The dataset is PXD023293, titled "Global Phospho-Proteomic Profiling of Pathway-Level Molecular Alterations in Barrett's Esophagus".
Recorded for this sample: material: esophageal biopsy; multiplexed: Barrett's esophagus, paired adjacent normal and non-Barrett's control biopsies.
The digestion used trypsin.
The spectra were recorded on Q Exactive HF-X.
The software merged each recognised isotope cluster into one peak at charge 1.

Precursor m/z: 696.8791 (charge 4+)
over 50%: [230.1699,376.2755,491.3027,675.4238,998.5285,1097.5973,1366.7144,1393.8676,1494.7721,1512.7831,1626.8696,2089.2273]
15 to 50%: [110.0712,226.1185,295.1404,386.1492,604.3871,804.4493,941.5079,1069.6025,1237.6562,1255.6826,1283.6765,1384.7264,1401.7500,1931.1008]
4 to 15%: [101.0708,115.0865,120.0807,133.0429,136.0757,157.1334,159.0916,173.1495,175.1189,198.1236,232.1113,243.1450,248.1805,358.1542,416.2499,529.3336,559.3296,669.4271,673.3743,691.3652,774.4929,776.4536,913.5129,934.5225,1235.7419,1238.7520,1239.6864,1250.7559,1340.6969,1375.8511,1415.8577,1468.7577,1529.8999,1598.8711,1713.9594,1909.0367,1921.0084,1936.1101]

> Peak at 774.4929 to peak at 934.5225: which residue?
A residue mass of 160.0306, that of cysteine (C) with carbamidomethylation, matches the observed gap of 160.0296.

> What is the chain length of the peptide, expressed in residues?
A total of 20 residues.

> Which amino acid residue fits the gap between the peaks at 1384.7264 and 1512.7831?
Gap of 128.0567 observed, consistent with residue mass 128.0586 for glutamine (Q).

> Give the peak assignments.
m/z 376.28: y1
m/z 491.30: y2
m/z 604.39: y3
m/z 675.42: y4
m/z 774.49: y5
m/z 934.52: y6
m/z 691.37: b4
m/z 804.45: b5
m/z 941.51: b6
m/z 998.53: b7
m/z 1097.60: b8
m/z 1283.68: b9
m/z 1384.73: b10
m/z 1512.78: b11
m/z 1255.68: y9-NH3
m/z 1366.71: b10-H2O
m/z 1494.77: b11-H2O
m/z 776.45: a5
m/z 913.51: a6
m/z 1069.60: a8
m/z 198.12: int. PQ-CO
m/z 226.12: int. PQ
m/z 386.15: int. PQC(+57.02)
m/z 101.07: imm. Q
m/z 110.07: imm. H
m/z 133.04: imm. C(cam)
m/z 159.09: imm. W
m/z 230.17: cleaved tag

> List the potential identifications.
(+229.16)-SITC(+57.02)IHGVWTQLPQC(+57.02)VAIDK(+229.16), probability 99%

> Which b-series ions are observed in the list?
b4, b5, b6, b7, b8, b9, b10 and b11.

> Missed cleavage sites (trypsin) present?
Zero.

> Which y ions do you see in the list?
y1, y2, y3, y4, y5 and y6.